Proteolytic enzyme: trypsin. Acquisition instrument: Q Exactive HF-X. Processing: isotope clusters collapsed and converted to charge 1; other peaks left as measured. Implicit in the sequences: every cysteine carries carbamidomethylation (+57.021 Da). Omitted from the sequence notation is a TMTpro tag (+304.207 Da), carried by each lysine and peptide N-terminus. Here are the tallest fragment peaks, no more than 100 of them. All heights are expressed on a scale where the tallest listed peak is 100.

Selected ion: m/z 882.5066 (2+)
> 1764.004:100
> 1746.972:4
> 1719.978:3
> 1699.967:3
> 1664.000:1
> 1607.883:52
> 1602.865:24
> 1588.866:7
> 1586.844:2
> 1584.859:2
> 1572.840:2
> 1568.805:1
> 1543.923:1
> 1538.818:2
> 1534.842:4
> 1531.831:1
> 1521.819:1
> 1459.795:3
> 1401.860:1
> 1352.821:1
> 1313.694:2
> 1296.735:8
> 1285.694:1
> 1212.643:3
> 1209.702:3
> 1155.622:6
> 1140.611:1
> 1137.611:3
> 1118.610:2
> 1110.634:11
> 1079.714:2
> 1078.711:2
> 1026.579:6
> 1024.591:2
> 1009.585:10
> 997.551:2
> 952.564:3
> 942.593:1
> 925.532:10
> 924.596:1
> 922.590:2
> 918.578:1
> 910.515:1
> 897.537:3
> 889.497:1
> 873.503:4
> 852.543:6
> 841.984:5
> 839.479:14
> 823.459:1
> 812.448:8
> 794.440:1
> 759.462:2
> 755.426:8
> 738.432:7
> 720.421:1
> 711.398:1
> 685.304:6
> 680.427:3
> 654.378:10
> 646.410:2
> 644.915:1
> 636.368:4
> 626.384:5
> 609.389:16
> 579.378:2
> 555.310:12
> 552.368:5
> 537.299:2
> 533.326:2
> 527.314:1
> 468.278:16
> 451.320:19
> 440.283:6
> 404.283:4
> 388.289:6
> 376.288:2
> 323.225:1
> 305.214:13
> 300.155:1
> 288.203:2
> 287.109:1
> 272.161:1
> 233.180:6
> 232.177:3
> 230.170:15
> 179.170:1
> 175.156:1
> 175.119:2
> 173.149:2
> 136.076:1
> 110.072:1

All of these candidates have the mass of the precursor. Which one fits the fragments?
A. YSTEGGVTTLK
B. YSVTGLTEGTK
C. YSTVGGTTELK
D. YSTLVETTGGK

Answer: B, YSVTGLTEGTK. The b and y ions that match come to 7 for A, 20 for B, 10 for C and 7 for D.

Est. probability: 99%
What each peak is:
- 136.076: Y immonium
- 272.161: internal TGL
- 305.214: intact tag
- 440.283: a_1
- 451.320: y_1
- 468.278: b_1
- 527.314: a_2
- 537.299: b_2-H2O
- 552.368: y_2
- 555.310: b_2
- 609.389: y_3
- 626.384: a_3
- 636.368: b_3-H2O
- 654.378: b_3
- 720.421: y_4-H2O
- 738.432: y_4
- 755.426: b_4
- 794.440: b_5-H2O
- 812.448: b_5
- 839.479: y_5
- 873.503: precursor-H2O++
- 897.537: a_6
- 925.532: b_6
- 952.564: y_6
- 1009.585: y_7
- 1026.579: b_7
- 1110.634: y_8
- 1137.611: b_8-H2O
- 1155.622: b_8
- 1209.702: y_9
- 1212.643: b_9
- 1285.694: a_10
- 1296.735: y_10
- 1313.694: b_10
- 1764.004: precursor